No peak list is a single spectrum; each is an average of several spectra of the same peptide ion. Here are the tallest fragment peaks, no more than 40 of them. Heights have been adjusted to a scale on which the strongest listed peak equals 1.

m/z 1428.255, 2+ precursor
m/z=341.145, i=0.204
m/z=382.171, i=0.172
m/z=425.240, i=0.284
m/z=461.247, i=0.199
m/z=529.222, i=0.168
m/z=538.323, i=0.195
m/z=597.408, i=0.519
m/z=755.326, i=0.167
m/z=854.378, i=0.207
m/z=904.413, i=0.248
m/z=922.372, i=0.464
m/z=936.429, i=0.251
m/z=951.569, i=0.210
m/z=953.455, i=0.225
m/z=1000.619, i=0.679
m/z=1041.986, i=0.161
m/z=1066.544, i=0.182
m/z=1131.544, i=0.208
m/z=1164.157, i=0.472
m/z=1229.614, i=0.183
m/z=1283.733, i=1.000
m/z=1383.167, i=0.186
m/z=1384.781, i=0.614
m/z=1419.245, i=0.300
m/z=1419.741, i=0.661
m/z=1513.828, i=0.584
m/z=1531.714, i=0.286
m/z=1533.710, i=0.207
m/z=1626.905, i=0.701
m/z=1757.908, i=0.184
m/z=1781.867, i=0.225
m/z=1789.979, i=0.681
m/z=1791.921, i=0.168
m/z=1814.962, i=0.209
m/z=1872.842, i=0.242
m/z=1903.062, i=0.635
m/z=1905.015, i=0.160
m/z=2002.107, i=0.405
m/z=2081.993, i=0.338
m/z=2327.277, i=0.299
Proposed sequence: ENGVEPEVVLYLETPADAATLRDLLK
Chance of being right: 90%
Modified residues: none
Chemical formula: C127H207N31O43
Protein's organism: Escherichia coli
Order taken from the database: E1-E5, P6-E7, P15-D17, A18-K26
Labelled peaks: 382.171 is b4-H2O+ | 425.240 is int(PEVV) | 529.222 is b5+ | 538.323 is int(PEVVL) | 755.326 is b7+ | 854.378 is b8+ | 936.429 is b9-NH3+ | 953.455 is b9+ | 1000.619 is y9+ | 1066.544 is b10+ | 1164.157 is y21++ | 1229.614 is b11+ | 1283.733 is y12+ | 1384.781 is y13+ | 1419.245 is precursor-H2O++ | 1419.741 is precursor-NH3++ | 1513.828 is y14+ | 1626.905 is y15+ | 1789.979 is y16+ | 1903.062 is y17+ | 2002.107 is y18+ | 2081.993 is b20-NH3+ | 2327.277 is y21+

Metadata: The sample originates from Escherichia coli. Fragmentation by HCD.